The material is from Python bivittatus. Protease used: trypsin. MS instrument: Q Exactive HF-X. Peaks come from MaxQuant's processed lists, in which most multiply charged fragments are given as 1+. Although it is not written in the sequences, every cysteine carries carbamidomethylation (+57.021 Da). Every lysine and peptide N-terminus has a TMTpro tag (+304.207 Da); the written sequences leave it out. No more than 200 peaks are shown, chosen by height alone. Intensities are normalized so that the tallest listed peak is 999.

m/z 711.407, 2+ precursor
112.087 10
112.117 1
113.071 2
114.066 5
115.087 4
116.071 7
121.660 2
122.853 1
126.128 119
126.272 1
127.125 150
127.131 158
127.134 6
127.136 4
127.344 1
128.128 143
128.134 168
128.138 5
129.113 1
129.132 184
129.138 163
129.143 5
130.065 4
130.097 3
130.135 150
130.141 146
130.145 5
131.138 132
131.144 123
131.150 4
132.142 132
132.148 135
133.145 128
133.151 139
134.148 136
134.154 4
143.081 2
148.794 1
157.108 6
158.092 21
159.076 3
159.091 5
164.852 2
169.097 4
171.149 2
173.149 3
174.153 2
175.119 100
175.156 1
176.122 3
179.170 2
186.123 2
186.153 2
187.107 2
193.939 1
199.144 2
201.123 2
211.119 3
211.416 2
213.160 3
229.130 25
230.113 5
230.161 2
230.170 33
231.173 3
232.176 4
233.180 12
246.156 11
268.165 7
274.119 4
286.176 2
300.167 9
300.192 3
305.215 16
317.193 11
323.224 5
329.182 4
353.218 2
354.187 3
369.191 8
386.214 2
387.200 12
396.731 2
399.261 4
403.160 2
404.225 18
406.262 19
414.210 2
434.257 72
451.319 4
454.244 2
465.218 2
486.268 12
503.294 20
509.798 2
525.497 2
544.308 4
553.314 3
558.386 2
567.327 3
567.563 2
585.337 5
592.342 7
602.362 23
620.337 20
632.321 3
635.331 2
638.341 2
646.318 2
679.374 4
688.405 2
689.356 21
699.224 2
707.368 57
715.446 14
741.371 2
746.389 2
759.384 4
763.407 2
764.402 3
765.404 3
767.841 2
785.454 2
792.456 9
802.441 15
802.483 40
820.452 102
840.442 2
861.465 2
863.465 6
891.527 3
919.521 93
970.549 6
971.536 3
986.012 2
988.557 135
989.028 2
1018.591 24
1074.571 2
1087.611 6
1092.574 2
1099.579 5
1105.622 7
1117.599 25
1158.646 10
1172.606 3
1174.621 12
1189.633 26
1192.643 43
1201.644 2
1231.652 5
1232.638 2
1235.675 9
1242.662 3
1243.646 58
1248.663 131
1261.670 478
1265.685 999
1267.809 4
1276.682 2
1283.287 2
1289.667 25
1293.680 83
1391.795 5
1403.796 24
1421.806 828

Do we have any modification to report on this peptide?
No, nothing to report.

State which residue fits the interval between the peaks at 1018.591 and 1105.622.
The peaks are 87.031 apart, matching serine (S) with residue mass 87.032.

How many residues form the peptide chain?
Residue count: 10.

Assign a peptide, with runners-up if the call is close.
EWSIVVSAAR
Confidence: high

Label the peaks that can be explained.
112.087 -> R-NH3 immonium | 126.128 -> reporter ion | 127.125 -> reporter ion | 127.131 -> reporter ion | 127.134 -> reporter ion | 127.136 -> reporter ion | 128.128 -> reporter ion | 128.134 -> reporter ion | 128.138 -> reporter ion | 129.113 -> R immonium | 129.132 -> reporter ion | 129.138 -> reporter ion | 129.143 -> reporter ion | 130.135 -> reporter ion | 130.141 -> reporter ion | 130.145 -> reporter ion | 131.138 -> reporter ion | 131.144 -> reporter ion | 131.150 -> reporter ion | 132.142 -> reporter ion | 132.148 -> reporter ion | 133.145 -> reporter ion | 133.151 -> reporter ion | 134.148 -> reporter ion | 134.154 -> reporter ion | 157.108 -> y_1-H2O | 158.092 -> y_1-NH3 | 159.091 -> W immonium | 175.119 -> y_1 | 176.122 -> y_1 iso1 | 229.130 -> y_2-NH3 | 230.113 -> SAA internal | 246.156 -> y_2 | 268.165 -> VVS-H2O internal | 286.176 -> VVS internal | 300.167 -> y_3-NH3 | 300.192 -> SIV internal | 305.215 -> tag ion | 317.193 -> y_3 | 329.182 -> VSAA internal | 386.214 -> y_4-H2O | 387.200 -> y_4-NH3 | 399.261 -> SIVV internal | 404.225 -> y_4 | 406.262 -> a_1 | 434.257 -> b_1 | 486.268 -> y_5-NH3 | 503.294 -> y_5 | 585.337 -> y_6-NH3 | 592.342 -> a_2 | 602.362 -> y_6 | 620.337 -> b_2 | 679.374 -> a_3 | 689.356 -> b_3-H2O | 707.368 -> b_3 | 715.446 -> y_7 | 785.454 -> y_8-NH3 | 792.456 -> a_4 | 802.441 -> b_4-H2O | 802.483 -> y_8 | 820.452 -> b_4 | 891.527 -> a_5 | 919.521 -> b_5 | 970.549 -> y_9-H2O | 971.536 -> y_9-NH3 | 988.557 -> y_9 | 1018.591 -> b_6 | 1087.611 -> b_7-H2O | 1105.622 -> b_7 | 1158.646 -> b_8-H2O | 1421.806 -> prec